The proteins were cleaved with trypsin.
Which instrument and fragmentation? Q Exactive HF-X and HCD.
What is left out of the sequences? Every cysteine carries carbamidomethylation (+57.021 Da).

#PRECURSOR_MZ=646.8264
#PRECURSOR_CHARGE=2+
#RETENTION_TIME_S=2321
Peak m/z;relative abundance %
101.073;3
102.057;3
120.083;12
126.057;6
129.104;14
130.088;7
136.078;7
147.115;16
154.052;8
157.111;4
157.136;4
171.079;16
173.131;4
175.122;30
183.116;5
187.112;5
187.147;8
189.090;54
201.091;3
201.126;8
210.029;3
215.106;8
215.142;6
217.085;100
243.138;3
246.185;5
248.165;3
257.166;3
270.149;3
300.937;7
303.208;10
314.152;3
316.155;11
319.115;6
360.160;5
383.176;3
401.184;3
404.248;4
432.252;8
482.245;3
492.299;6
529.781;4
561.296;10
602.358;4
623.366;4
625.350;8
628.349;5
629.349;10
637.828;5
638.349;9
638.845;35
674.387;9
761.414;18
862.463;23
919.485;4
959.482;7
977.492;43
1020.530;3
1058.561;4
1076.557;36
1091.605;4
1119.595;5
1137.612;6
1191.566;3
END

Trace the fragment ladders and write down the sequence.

The precursor at m/z 646.8264, charge 2+, has a neutral mass of 1291.638 Da.

y series, C-terminal end first, starting from the mass of water plus a proton (19.018):
y1 147.115: +128.097 = K
y2 246.185: +99.070 = V
y3 303.208: +57.023 = G
y4 432.252: +129.044 = E
y5 561.296: +129.044 = E
y6 674.387: +113.091 = L/I
y7 761.414: +87.027 = S
y8 862.463: +101.049 = T
y9 977.492: +115.029 = D
y10 1076.557: +99.065 = V
Subtracting the last y ion from MH+: 216.09 = a gap that may be D + T, or E + S (this step gives no order)

b series | from N-terminus | start H+ (1.007):
b2 217.085: +216.078 = a gap that may be D + T, or E + S (this step gives no order)
b3 316.155: +99.070 = V

So far the sequence reads {216.078}VDTSLEEGVK, with masses in place of the unread parts. I and L are not distinguished.

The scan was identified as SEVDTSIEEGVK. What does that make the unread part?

216.078 Da is SE, whose residues add up to 216.075.
Its calculated mass is 1291.614 Da, and the precursor gives 1291.638.

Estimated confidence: very strong
Fragment annotation: 102.057 imm E | 129.104 y1-H2O | 130.088 y1-NH3 | 147.115 y1 | 173.131 SI-CO internal | 183.116 SI-H2O internal | 187.112 VD-CO internal | 189.090 a2 | 201.126 SI internal | 215.106 VD internal | 215.142 IE-CO internal | 217.085 b2 | 243.138 IE internal | 246.185 y2 | 303.208 y3 | 316.155 b3 | 432.252 y4 | 529.781 y10-H2O 2+ | 561.296 y5 | 674.387 y6 | 761.414 y7 | 862.463 y8 | 959.482 y9-H2O | 977.492 y9 | 1058.561 y10-H2O | 1076.557 y10